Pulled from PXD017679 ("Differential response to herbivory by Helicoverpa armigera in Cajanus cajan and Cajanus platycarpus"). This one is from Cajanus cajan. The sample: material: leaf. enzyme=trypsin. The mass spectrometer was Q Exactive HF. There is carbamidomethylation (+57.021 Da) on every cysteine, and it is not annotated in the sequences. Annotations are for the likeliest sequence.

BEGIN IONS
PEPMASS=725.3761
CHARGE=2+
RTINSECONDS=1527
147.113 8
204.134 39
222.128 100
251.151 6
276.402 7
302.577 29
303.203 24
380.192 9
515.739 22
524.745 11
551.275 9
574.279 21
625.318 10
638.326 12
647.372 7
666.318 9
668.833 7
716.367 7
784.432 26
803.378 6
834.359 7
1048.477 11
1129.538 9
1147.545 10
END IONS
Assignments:
147.113,y1 +K
204.134,y2 +G
303.203,y3 +V
647.372,y7
784.432,y8 +H
625.318,y13++
668.833,y14++ +S
666.318,b7
803.378,b8 +H
1048.477,b11 +SGT
524.745,b11++
1147.545,b12 +V
574.279,b12++
515.739,b11-H2O++
1129.538,b12-H2O
638.326,a7
716.367,prec-H2O++
Candidates:
#1 LSGGDHVHSGTVVGK 0.99
Calculated monoisotopic mass: 1448.7372 Da
Cleavages seen: 8 of 14
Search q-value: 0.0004
Order not fixed by the main ion series: G3-V7, S9-T11